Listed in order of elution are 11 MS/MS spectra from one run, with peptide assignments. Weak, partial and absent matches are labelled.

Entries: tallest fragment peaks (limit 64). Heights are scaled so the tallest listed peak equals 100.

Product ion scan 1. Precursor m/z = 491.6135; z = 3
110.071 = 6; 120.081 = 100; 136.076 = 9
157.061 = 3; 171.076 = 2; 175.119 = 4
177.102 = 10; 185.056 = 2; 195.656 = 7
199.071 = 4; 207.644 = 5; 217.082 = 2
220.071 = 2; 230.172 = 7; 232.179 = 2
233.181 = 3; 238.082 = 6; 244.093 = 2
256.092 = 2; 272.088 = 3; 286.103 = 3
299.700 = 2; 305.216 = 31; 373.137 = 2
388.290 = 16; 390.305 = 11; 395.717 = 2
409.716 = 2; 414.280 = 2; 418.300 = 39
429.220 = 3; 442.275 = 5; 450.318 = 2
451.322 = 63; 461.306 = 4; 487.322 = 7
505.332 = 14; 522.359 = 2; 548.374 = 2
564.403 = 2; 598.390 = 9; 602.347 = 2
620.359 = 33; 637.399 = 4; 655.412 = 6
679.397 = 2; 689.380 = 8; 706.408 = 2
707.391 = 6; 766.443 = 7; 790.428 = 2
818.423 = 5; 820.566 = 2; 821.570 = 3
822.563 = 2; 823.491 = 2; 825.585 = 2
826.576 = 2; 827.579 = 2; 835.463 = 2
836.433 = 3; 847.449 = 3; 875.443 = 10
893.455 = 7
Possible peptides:
- [TMTpro]-ISDSE[Dehydrated]GFK[TMTpro] - fairly high
- [TMTpro]-ISDS[Dehydrated]EGFK[TMTpro] - very low
Error: +1.3 ppm | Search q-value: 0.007 | Protein: Splicing factor, proline- and glutamine-rich (SFPQ, P23246) | Species: Homo sapiens | Precursor neutral mass: 1471.819 Da
Ion assignments for the first candidate: 120.08 (immonium F), 171.08 (internal SE[Dehydrated]-CO), 199.07 (internal SE[Dehydrated]), 238.08 (internal SE[Dehydrated]G-H2O), 256.09 (internal SE[Dehydrated]G), 299.70 (y2++), 305.22 (intact tag), 390.31 (a1+), 418.30 (b1+), 451.32 (y1+), 487.32 (b2-H2O+), 505.33 (b2+), 598.39 (y2+), 602.35 (b3-H2O+), 620.36 (b3+), 637.40 (y3-H2O+), 655.41 (y3+), 679.40 (a4+), 689.38 (b4-H2O+), 707.39 (b4+), 766.44 (y4+), 790.43 (a5+), 818.42 (b5+), 835.46 (y5-H2O+), 847.45 (a6+), 875.44 (b6+)

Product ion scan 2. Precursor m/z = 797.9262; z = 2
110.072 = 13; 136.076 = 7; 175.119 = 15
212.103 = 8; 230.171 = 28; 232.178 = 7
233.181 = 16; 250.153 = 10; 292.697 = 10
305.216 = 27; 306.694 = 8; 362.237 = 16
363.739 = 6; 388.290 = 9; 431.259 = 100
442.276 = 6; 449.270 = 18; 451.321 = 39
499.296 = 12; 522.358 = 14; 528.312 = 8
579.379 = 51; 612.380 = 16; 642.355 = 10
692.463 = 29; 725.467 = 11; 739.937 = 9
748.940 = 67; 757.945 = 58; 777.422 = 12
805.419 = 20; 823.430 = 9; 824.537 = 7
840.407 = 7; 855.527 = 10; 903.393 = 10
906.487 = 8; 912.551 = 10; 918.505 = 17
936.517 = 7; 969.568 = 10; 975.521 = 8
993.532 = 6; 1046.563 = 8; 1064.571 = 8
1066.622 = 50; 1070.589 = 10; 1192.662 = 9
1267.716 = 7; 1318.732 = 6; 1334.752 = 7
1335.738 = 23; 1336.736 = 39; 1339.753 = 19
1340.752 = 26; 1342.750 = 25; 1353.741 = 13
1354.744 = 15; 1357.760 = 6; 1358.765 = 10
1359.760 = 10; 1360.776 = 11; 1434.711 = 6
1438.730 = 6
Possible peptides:
- [TMTpro]-GS[Phospho]PGGYLGAK[TMTpro] - high
Error: -2.2 ppm | Protein: Glycylpeptide N-tetradecanoyltransferase 2 (NMT2, O60551) | Species: Homo sapiens | Precursor neutral mass: 1593.838 Da
Ion assignments: 136.08 (immonium Y), 212.10 (internal PGG), 305.22 (intact tag), 362.24 (b1+), 431.26 (b2-H3PO4+), 451.32 (y1+), 522.36 (y2+), 528.31 (b3-H3PO4+), 579.38 (y3+), 642.36 (b5-H3PO4+), 692.46 (y4+), 748.94 (parent-H3PO4++), 805.42 (b6-H3PO4+), 855.53 (y5+), 903.39 (b6+), 912.55 (y6+), 918.51 (b7-H3PO4+), 969.57 (y7+), 975.52 (b8-H3PO4+), 1046.56 (b9-H3PO4+), 1066.62 (y8+)

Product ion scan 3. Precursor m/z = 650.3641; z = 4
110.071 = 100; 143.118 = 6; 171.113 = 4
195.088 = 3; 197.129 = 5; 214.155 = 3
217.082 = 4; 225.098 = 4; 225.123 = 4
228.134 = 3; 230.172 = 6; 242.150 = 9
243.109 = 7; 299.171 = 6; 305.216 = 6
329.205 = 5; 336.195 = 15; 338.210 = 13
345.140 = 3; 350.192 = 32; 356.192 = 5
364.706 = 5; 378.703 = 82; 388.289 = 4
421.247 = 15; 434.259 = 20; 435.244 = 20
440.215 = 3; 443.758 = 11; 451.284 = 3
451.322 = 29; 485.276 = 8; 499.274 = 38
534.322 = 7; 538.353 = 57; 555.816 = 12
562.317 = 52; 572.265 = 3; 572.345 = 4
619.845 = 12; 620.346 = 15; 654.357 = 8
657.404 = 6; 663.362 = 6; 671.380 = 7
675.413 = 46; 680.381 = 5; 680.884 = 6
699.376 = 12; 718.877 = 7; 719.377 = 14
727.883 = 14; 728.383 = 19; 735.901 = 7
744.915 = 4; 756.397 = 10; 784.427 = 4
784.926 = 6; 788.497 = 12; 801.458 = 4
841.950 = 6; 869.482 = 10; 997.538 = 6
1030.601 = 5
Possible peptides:
- [TMTpro]-EQHGLQLQSEINQLHSK[TMTpro] as its M+1 isotope - high
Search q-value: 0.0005 | Protein: Early endosome antigen 1 (EEA1, Q15075) | Species: Homo sapiens | Precursor neutral mass: 2597.427 Da (M+1 peak)
Ion assignments: 110.07 (immonium H), 143.12 (internal GL-CO), 171.11 (internal GL), 195.09 (internal HG), 214.16 (internal LQ-CO), 217.08 (internal SE), 225.10 (internal HS), 228.13 (internal IN), 242.15 (internal LQ), 243.11 (internal NQ), 299.17 (internal GLQ), 305.22 (intact tag), 329.21 (y3-H2O++), 338.21 (y3++), 345.14 (internal QSE), 350.19 (b3++), 356.19 (internal INQ), 378.70 (b4++), 434.26 (b1+), 435.24 (b5++), 451.32 (y1+), 499.27 (b6++), 534.32 (a2+), 538.35 (y2+), 555.82 (b7++), 562.32 (b2+), 572.35 (y7++), 619.85 (b8++), 620.35 (b8++ iso1), 654.36 (b9-H2O++), 657.40 (y3-H2O+), 663.36 (b9++), 671.38 (a3+), 675.41 (y3+), 680.38 (y9++), 680.88 (y9++ iso1), 699.38 (b3+), 718.88 (b10-H2O++), 719.38 (b10-NH3++), 727.88 (b10++), 728.38 (b10++ iso1), 735.90 (y10-NH3++), 756.40 (b4+), 784.43 (b11++), 784.93 (b11++ iso1), 788.50 (y4+), 869.48 (b5+), 997.54 (b6+), 1030.60 (y6+)

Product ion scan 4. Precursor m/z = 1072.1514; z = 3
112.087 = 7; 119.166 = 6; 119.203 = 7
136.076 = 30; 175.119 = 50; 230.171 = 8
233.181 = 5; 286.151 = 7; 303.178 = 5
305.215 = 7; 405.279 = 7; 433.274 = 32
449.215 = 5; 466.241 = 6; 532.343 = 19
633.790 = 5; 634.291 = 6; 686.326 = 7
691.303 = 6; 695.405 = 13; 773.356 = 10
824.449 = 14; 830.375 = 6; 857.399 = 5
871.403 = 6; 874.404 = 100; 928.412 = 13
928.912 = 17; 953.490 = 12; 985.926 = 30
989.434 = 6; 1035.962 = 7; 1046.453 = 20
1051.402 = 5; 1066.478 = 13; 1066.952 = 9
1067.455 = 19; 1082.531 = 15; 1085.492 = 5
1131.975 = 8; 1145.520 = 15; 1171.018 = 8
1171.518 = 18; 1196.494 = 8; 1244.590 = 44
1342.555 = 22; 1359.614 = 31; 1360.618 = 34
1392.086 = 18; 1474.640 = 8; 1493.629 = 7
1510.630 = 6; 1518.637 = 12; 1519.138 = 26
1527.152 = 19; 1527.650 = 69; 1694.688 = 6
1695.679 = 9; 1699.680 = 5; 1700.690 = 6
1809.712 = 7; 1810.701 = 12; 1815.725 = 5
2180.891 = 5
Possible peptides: no reliable match
Precursor neutral mass: 3213.432 Da

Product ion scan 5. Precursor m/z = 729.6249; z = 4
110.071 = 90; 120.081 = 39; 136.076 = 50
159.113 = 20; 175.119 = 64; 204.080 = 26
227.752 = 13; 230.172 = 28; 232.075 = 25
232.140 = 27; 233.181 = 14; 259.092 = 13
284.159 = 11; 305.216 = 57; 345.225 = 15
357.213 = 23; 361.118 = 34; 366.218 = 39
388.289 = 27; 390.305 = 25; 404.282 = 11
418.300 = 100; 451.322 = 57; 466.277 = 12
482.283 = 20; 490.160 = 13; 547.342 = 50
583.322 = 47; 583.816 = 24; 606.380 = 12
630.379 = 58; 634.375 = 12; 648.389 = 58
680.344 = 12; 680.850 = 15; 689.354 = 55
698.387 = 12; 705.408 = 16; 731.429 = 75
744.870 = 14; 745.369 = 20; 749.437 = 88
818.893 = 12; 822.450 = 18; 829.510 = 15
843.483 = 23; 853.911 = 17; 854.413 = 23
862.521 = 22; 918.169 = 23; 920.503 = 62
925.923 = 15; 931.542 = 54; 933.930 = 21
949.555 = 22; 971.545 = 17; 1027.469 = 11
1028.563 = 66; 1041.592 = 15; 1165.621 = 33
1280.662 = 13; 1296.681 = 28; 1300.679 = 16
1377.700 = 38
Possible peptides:
- [TMTpro]-LETTLSVC[Carbamidomethyl]AEEPDHGQLFTHLGR as its M+1 isotope - high
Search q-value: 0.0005 | Protein: TNFAIP3-interacting protein 1 (TNIP1, Q15025) | Species: Homo sapiens | Precursor neutral mass: 2914.470 Da (M+1 peak)
Ion assignments: 110.07 (immonium H), 120.08 (immonium F), 175.12 (y1+), 204.08 (internal C[Carbamidomethyl]A-CO), 232.08 (internal C[Carbamidomethyl]A), 232.14 (y2+), 259.09 (internal EE), 305.22 (intact tag), 345.23 (y3+), 361.12 (internal C[Carbamidomethyl]AE), 390.31 (a1+), 418.30 (b1+), 482.28 (y4+), 490.16 (internal C[Carbamidomethyl]AEE), 547.34 (b2+), 630.38 (b3-H2O+), 648.39 (b3+), 680.34 (y12-H2O++), 680.85 (y12-H2O++ iso1), 689.35 (y12++), 731.43 (b4-H2O+), 744.87 (y13-H2O++), 745.37 (y13-NH3++), 749.44 (b4+), 843.48 (y7+), 853.91 (y15++), 854.41 (y15++ iso1), 862.52 (b5+), 931.54 (b6-H2O+), 933.93 (y16++), 949.56 (b6+), 971.55 (y8+), 1028.56 (y9+), 1165.62 (y10+), 1377.70 (y12+)

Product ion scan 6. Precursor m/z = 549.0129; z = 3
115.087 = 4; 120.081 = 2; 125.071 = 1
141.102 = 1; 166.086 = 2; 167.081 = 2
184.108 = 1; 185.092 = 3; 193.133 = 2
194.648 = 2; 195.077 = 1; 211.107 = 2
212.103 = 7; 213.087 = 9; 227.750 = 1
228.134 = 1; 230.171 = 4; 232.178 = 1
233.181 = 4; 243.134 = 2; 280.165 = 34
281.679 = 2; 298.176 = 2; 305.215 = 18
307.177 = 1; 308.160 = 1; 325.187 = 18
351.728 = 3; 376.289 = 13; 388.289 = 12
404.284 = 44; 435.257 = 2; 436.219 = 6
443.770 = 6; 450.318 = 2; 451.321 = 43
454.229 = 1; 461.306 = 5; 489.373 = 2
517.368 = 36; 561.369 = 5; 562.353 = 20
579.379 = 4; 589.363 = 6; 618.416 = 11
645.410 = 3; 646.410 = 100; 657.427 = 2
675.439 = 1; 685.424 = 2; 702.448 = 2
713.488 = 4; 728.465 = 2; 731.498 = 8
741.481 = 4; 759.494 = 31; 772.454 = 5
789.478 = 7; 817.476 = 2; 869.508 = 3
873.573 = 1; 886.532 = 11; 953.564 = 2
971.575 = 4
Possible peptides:
- [TMTpro]-VIELPN[Ammonia-loss]IQK[TMTpro] - medium
Precursor neutral mass: 1644.017 Da
Ion assignments: 167.08 (internal PN[Ammonia-loss]-CO), 195.08 (internal PN[Ammonia-loss]), 211.11 (internal N[Ammonia-loss]I), 243.13 (internal IE), 281.68 (y2-NH3++), 305.22 (intact tag), 308.16 (internal LPN[Ammonia-loss]), 376.29 (a1+), 404.28 (b1+), 435.26 (y5-NH3++), 436.22 (internal PN[Ammonia-loss]IQ), 443.77 (y5++), 451.32 (y1+), 489.37 (a2+), 517.37 (b2+), 561.37 (y2-H2O+), 562.35 (y2-NH3+), 579.38 (y2+), 618.42 (a3+), 646.41 (b3+), 675.44 (y3-NH3+), 731.50 (a4+), 741.48 (b4-H2O+), 759.49 (b4+), 772.45 (y4-NH3+), 789.48 (y4+), 869.51 (y5-NH3+), 886.53 (y5+), 953.56 (b6+)

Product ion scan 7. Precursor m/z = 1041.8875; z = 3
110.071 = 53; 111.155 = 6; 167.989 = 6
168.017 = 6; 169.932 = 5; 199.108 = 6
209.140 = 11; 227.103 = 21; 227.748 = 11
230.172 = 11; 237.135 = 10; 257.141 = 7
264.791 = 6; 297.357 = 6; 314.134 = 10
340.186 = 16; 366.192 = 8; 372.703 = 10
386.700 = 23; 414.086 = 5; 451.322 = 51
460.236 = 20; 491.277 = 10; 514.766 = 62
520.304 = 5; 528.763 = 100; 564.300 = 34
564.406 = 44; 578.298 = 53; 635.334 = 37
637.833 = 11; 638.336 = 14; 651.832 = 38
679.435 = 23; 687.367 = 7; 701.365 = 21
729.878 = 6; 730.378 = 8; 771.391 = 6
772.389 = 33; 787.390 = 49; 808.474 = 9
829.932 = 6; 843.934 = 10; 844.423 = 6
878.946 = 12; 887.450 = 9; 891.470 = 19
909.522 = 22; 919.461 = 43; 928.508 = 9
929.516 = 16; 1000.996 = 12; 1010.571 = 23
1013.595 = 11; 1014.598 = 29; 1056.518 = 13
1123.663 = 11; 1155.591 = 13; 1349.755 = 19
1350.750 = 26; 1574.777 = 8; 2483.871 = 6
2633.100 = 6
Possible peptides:
- [TMTpro]-SQDHFHVFVGDLSPEITTEDIK[TMTpro] as its M+1 isotope - high
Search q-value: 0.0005 | Protein: Cytotoxic granule associated RNA binding protein TIA1 (TIA1, P31483) | Species: Homo sapiens | Precursor neutral mass: 3122.641 Da (M+1 peak)
Ion assignments: 110.07 (immonium H), 199.11 (internal PE-CO), 209.14 (internal HV-CO), 227.10 (internal PE), 237.14 (internal HV), 314.13 (internal SPE), 340.19 (internal PEI), 386.70 (b4++), 451.32 (y1+), 460.24 (b5++), 520.30 (b2+), 528.76 (b6++), 564.41 (y2+), 578.30 (b7++), 635.33 (b3+), 651.83 (b8++), 679.44 (y3+), 701.37 (b9++), 729.88 (b10++), 730.38 (b10++ iso1), 772.39 (b4+), 787.39 (b11++), 808.47 (y4+), 843.93 (b12++), 887.45 (b13++), 891.47 (a5+), 909.52 (y5+), 919.46 (b5+), 1010.57 (y6+), 1056.52 (b6+), 1123.66 (y7+), 1155.59 (b7+), 1349.76 (y9+), 1350.75 (y9+ iso1)

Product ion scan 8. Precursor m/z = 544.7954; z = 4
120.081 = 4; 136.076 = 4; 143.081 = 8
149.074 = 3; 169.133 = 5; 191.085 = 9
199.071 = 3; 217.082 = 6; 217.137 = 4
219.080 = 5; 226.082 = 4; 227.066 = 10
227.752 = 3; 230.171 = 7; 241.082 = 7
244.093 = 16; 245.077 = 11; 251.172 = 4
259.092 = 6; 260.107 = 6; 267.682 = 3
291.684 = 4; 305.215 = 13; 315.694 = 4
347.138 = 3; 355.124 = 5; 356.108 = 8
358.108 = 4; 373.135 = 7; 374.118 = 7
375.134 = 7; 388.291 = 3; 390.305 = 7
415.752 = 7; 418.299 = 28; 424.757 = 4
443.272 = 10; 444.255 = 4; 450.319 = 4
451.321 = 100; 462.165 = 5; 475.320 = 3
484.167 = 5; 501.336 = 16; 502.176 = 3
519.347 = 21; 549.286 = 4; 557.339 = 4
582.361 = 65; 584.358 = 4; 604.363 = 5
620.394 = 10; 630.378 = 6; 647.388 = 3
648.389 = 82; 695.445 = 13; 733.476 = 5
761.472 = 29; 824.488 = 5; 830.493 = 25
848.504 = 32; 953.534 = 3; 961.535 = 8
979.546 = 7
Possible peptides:
- [TMTpro]-LTELSMQDEELMK[TMTpro] as its M+1 isotope - high
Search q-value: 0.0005 | Protein: Mitochondrial import inner membrane translocase subunit Tim10 (TIMM10, P62072) | Species: Homo sapiens | Precursor neutral mass: 2175.152 Da (M+1 peak)
Ion assignments: 191.09 (internal SM-CO), 217.08 (internal DE-CO), 219.08 (internal SM), 227.07 (internal DE-H2O), 241.08 (internal EE-H2O), 244.09 (internal QD), 245.08 (internal DE), 259.09 (internal EE), 260.11 (internal MQ), 291.68 (y2++), 305.22 (intact tag), 347.14 (internal SMQ), 355.12 (internal QDE-H2O), 356.11 (internal DEE-H2O), 373.14 (internal QDE), 374.12 (internal DEE), 375.13 (internal MQD), 390.31 (a1+), 418.30 (b1+), 451.32 (y1+), 462.17 (internal SMQD), 501.34 (b2-H2O+), 502.18 (internal QDEE), 519.35 (b2+), 582.36 (y2+), 620.39 (a3+), 630.38 (b3-H2O+), 648.39 (b3+), 695.45 (y3+), 733.48 (a4+), 761.47 (b4+), 824.49 (y4+), 830.49 (b5-H2O+), 848.50 (b5+), 953.53 (y5+), 961.54 (b6-H2O+), 979.55 (b6+)

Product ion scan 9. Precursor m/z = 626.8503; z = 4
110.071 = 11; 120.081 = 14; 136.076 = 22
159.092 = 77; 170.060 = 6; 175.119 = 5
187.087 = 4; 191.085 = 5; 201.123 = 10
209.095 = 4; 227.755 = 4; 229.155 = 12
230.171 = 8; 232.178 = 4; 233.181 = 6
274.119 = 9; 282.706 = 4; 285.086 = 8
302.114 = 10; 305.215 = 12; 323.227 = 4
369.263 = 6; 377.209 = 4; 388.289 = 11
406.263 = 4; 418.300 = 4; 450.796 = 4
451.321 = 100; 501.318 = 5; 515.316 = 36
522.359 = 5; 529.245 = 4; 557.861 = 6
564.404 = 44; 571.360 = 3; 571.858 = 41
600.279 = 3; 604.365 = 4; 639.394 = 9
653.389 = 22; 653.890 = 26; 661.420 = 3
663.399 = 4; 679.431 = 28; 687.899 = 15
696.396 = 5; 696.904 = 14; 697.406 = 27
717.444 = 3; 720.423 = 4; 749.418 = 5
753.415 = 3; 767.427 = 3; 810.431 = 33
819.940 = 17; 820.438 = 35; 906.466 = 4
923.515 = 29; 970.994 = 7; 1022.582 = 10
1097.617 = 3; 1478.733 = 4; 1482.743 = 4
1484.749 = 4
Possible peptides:
- [TMTpro]-K[TMTpro]YELYSMDWDLK[TMTpro] as its M+1 isotope - high
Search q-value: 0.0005 | Protein: Vacuolar protein sorting-associated protein 16 homolog (VPS16, Q9H269) | Species: Homo sapiens | Precursor neutral mass: 2503.372 Da (M+1 peak)
Ion assignments: 136.08 (immonium Y), 159.09 (immonium W), 274.12 (internal DW-CO), 282.71 (y2++), 302.11 (internal DW), 305.22 (intact tag), 369.26 (b1++), 450.80 (b2++), 451.32 (y1+), 515.32 (b3++), 564.40 (y2+), 571.86 (b4++), 653.39 (b5++), 653.89 (b5++ iso1), 661.42 (y3-H2O+), 679.43 (y3+), 687.90 (b6-H2O++), 696.90 (b6++), 697.41 (b6++ iso1), 753.42 (b7-H2O++), 819.94 (b8++), 820.44 (b8++ iso1)

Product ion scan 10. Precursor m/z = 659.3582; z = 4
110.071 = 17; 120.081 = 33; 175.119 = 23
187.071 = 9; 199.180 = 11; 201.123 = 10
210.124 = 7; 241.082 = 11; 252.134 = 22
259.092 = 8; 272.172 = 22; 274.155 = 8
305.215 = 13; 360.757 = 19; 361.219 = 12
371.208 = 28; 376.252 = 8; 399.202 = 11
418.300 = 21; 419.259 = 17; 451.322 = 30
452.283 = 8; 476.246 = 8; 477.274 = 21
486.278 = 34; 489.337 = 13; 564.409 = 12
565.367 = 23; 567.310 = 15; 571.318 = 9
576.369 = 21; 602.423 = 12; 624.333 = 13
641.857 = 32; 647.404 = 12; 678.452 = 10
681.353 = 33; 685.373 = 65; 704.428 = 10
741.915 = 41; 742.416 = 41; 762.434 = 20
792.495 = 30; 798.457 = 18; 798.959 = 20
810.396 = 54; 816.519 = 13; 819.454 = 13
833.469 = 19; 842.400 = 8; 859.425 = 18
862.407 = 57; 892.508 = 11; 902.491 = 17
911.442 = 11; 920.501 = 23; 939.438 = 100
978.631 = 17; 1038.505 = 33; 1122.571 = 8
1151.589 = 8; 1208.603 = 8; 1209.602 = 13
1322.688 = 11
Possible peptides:
- [TMTpro]-FDGGEEVLISGEFNDLRK[TMTpro] as its M+1 isotope - high
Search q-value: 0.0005 | Protein: 2,4-dienoyl-CoA reductase [(3E)-enoyl-CoA-producing], mitochondrial (DECR1, Q16698) | Species: Homo sapiens | Precursor neutral mass: 2633.404 Da (M+1 peak)
Ion assignments: 120.08 (immonium F), 305.22 (intact tag), 360.76 (y3++), 451.32 (y1+), 452.28 (b1+), 567.31 (b2+), 624.33 (b3+), 641.86 (y8++), 681.35 (b4+), 685.37 (y9++), 741.92 (y10++), 742.42 (y10++ iso1), 798.46 (y11++), 798.96 (y11++ iso1), 810.40 (b5+), 911.44 (a6+), 939.44 (b6+), 1038.51 (b7+), 1151.59 (b8+)

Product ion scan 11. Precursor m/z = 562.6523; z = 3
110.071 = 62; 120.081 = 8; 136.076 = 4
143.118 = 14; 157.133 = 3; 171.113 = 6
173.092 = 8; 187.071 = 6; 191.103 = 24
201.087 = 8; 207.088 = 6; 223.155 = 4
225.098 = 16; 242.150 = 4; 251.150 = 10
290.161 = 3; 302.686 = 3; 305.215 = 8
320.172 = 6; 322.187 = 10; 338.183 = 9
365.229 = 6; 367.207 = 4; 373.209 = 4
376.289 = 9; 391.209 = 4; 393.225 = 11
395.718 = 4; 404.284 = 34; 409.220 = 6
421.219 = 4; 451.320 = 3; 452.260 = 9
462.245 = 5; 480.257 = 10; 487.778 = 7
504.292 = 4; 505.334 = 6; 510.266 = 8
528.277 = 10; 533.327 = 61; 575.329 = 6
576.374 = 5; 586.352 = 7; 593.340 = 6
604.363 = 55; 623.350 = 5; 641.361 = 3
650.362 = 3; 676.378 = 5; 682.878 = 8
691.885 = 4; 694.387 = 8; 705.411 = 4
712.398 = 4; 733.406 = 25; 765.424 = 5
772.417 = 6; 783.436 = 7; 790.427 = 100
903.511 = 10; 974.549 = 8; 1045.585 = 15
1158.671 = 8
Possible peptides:
- [TMTpro]-VEAEGLAALHSLTA - high
Error: +1.8 ppm | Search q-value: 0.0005 | Protein: MMS19 nucleotide excision repair protein homolog (MMS19, Q96T76) | Species: Homo sapiens | Precursor neutral mass: 1684.935 Da | Specificity: one end was not made by the enzyme
Ion assignments: 110.07 (immonium H), 143.12 (internal GL-CO), 171.11 (internal GL), 173.09 (y2-H2O+), 187.07 (internal EG), 191.10 (y2+), 201.09 (internal EA), 207.09 (internal HS-H2O), 223.16 (internal LH-CO), 225.10 (internal HS), 242.15 (internal GLA), 251.15 (internal LH), 305.22 (intact tag), 320.17 (internal LHS-H2O), 322.19 (internal ALH), 338.18 (internal LHS), 373.21 (y4-H2O+), 376.29 (a1+), 393.23 (internal AALH), 404.28 (b1+), 409.22 (internal ALHS), 505.33 (a2+), 510.27 (y5-H2O+), 528.28 (y5+), 533.33 (b2+), 576.37 (a3+), 586.35 (b3-H2O+), 604.36 (b3+), 623.35 (y6-H2O+), 641.36 (y6+), 682.88 (b11-H2O++), 691.89 (b11++), 694.39 (y7-H2O+), 705.41 (a4+), 712.40 (y7+), 733.41 (b4+), 765.42 (y8-H2O+), 772.42 (b5-H2O+), 783.44 (y8+), 790.43 (b5+), 903.51 (b6+), 974.55 (b7+), 1045.59 (b8+), 1158.67 (b9+)

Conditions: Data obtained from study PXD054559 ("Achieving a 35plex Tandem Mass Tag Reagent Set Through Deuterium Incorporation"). Sample: Homo sapiens. The study extends TMTpro isobaric tagging to a 35-plex set by adding deuterium-containing reporter variants, normalising non-deuterated and deuterated channels as separate sub-plexes joined by a bridge channel. The approach was applied to compare protein expression between human cell lines and to a cysteine chemoproteomics experiment for compounds binding Pin1 cysteine-113. Protease: trypsin. The experiment used HCD for fragmentation.